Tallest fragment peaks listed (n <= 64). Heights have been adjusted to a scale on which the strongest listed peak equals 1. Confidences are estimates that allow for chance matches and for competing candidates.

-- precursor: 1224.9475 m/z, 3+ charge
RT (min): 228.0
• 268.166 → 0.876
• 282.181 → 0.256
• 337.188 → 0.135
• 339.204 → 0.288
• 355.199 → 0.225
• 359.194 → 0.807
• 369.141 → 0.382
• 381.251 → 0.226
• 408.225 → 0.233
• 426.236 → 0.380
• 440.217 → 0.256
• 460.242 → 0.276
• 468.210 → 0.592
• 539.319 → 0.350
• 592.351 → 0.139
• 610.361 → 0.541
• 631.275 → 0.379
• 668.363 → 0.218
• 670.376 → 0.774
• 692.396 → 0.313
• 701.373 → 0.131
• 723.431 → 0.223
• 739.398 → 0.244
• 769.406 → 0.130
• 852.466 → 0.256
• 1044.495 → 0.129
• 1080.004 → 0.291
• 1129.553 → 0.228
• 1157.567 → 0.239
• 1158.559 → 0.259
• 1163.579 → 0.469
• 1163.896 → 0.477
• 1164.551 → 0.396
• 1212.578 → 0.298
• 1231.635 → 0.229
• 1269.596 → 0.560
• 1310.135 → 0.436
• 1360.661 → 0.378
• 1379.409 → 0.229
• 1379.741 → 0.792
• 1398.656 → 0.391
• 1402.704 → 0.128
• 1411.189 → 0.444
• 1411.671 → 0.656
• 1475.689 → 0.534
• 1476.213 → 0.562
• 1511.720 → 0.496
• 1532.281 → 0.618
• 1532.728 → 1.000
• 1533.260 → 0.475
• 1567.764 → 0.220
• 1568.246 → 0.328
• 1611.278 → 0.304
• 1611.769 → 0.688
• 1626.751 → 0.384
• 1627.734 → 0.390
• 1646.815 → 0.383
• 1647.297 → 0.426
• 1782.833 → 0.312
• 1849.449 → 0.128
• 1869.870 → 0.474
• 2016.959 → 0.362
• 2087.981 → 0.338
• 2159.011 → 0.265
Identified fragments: 359.194 y3; 460.242 y4; 670.376 y6; 1212.578 y11; 1269.596 y12; 1398.656 y13; 1511.720 y14; 1626.751 y15; 1782.833 y17; 1869.870 y18; 2016.959 y19; 2087.981 y20; 1044.495 y20++; 2159.011 y21; 1080.004 y21++; 1129.553 y22++; 1310.135 y25++; 1360.661 y26++; 1411.189 y27++; 1475.689 y28++; 1567.764 y30++; 1611.278 y31++; 1646.815 y32++; 1163.579 y34+++; 282.181 b3; 381.251 b4; 539.319 b6; 610.361 b7; 723.431 b8; 592.351 b7-H2O; 268.166 internal APV; 339.204 internal APVA; 355.199 internal PVAS; 426.236 internal PVASA; 1611.769 y31++ iso1
Rank 1: IAPVASALETTFDVVAAFSGVDLEGGTC[Carbamidomethyl]SHPLTPDK
P(correct): 0.99
Modifications: carbamidomethylation on C28; Calculated monoisotopic mass: 3671.8029 Da; Bond coverage: 24 of 35; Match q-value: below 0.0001; Protein: Isoleucine--tRNA ligase, mitochondrial (Iars2, Q8BIJ6); Protein positions: 337-372

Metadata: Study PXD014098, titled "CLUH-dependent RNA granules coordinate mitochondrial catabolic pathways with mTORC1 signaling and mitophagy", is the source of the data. The specimen is from Mus musculus. Recorded for this sample: material: primary hepatocytes; genotype: liver-specific Cluh knockout. The sample was digested using trypsin. MS2 spectra: HCD, acquired on Q Exactive.